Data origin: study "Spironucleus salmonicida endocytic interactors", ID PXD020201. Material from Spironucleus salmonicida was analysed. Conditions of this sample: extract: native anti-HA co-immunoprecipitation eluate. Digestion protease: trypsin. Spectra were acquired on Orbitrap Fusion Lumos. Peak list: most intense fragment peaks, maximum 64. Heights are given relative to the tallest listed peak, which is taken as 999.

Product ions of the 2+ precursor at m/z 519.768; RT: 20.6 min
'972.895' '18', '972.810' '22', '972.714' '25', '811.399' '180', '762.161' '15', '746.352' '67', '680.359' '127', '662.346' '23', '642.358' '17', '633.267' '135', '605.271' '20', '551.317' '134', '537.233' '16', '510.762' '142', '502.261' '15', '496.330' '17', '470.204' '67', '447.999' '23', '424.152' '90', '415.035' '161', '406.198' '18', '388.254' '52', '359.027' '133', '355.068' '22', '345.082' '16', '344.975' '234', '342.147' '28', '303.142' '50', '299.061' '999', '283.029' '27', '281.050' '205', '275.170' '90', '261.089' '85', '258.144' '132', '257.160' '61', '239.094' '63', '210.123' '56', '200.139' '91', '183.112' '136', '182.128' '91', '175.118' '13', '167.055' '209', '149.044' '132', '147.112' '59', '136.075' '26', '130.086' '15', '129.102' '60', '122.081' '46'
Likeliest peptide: QVMEYIQK
Confidence in the match: almost certain
Formula: C46H75N11O14S
Share of listed intensity explained: 37%
Bonds covered: 6 of 7
From protein: Dynein heavy chain (SS50377_18281, V6LE55)
Location: 4271-4278
Protein's organism: Spironucleus salmonicida
Fragment matches: y1+ (147.112) | y2+ (275.170) | y3+ (388.254) | y4+ (551.317) | y5+ (680.359) | y6+ (811.399) | y6++ (406.198) | y1-H2O+ (129.102) | y1-NH3+ (130.086) | y2-H2O+ (257.160) | y2-NH3+ (258.144) | y5-H2O+ (662.346) | b2-H2O+ (210.123) | b3-NH3+ (342.147) | b4-H2O+ (470.204) | b5-H2O+ (633.267) | b6-H2O+ (746.352) | a2+ (200.139) | precursor-H2O++ (510.762) | MEY internal (424.152) | MEYI internal (537.233) | imm Y (136.075)